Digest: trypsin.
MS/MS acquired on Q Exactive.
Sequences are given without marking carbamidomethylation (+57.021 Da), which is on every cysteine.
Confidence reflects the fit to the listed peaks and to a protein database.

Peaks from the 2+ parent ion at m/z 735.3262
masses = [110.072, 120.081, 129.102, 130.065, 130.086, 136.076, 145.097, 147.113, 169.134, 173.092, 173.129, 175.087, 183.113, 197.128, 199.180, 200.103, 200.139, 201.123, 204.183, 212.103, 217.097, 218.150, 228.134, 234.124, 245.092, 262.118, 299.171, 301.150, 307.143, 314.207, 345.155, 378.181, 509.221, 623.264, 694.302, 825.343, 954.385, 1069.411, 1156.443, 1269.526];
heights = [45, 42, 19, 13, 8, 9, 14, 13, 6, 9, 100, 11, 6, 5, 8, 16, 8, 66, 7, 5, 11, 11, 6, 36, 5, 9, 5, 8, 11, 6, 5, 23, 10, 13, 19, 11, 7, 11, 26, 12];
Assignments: 129.10: y1-H2O, 130.09: y1-NH3, 147.11: y1, 173.13: a2, 183.11: b2-H2O, 200.14: y2-H2O, 201.12: b2, 218.15: y2, 314.21: b3, 378.18: y3, 509.22: y4, 623.26: y5, 694.30: y6, 825.34: y7, 954.39: y8, 1069.41: y9, 1156.44: y10, 1269.53: y11
Ranking: {"SILSDEMANMCAK": "confident"}
PTMs: only the fixed ones
Precursor error: +1.2 ppm
Share of listed intensity explained: 56%
Backbone bonds with an ion: 11 of 12